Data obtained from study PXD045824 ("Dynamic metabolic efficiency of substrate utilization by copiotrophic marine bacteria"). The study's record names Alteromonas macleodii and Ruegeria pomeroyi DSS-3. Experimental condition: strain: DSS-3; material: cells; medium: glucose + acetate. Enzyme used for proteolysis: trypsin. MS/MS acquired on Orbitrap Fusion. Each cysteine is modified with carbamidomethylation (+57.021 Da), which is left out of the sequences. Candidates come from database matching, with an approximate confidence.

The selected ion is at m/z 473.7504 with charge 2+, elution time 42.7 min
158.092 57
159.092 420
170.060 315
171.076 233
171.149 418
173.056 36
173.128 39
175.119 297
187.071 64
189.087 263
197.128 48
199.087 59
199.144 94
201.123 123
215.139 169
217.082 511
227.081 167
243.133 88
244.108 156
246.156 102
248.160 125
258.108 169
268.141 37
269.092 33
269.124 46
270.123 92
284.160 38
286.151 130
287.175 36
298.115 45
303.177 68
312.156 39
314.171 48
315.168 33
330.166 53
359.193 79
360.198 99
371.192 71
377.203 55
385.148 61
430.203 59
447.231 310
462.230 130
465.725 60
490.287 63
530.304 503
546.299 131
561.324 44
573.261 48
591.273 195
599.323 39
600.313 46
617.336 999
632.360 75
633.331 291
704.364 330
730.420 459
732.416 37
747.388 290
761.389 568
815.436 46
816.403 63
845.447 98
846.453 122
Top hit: TDLSGGIQR
Assignment confidence: 99%
Mods: none; Calculated mass: 945.4880 Da; Error: -1.8 ppm; Share of listed intensity explained: 36%; Backbone bonds with an ion: 6 of 8; Protein: Formate dehydrogenase, alpha subunit, putative (SPO1796, Q5LSH2); Protein positions: 749-757; Species: Ruegeria pomeroyi; Precursor neutral mass: 945.486 Da
Fragment matches:
158.092 57 y1-NH3
159.092 420 ?
170.060 315 ?
171.076 233 ?
171.149 418 ?
173.056 36 ?
173.128 39 ?
175.119 297 y1
187.071 64 ?
189.087 263 a2
197.128 48 ?
199.087 59 ?
199.144 94 ?
201.123 123 ?
215.139 169 ?
217.082 511 b2
227.081 167 ?
243.133 88 ?
244.108 156 ?
246.156 102 ?
248.160 125 ?
258.108 169 ?
268.141 37 ?
269.092 33 ?
269.124 46 ?
270.123 92 ?
284.160 38 ?
286.151 130 y2-NH3
287.175 36 ?
298.115 45 ?
303.177 68 y2
312.156 39 b3-H2O
314.171 48 ?
315.168 33 LSGG internal
330.166 53 b3
359.193 79 ?
360.198 99 ?
371.192 71 ?
377.203 55 ?
385.148 61 ?
430.203 59 ?
447.231 310 ?
462.230 130 ?
465.725 60 ?
490.287 63 ?
530.304 503 y5
546.299 131 ?
561.324 44 ?
573.261 48 ?
591.273 195 ?
599.323 39 y6-H2O
600.313 46 y6-NH3
617.336 999 y6
632.360 75 ?
633.331 291 ?
704.364 330 ?
730.420 459 y7
732.416 37 ?
747.388 290 ?
761.389 568 ?
815.436 46 ?
816.403 63 ?
845.447 98 y8
846.453 122 ?
Probable second peptide in the scan: VVDAALETK (2+, m/z 473.27): b2 199.14, y2 248.16, b3 314.17, y3 377.20, y4 490.29, y5 561.32, y6 632.36, y7 747.39, y8 846.45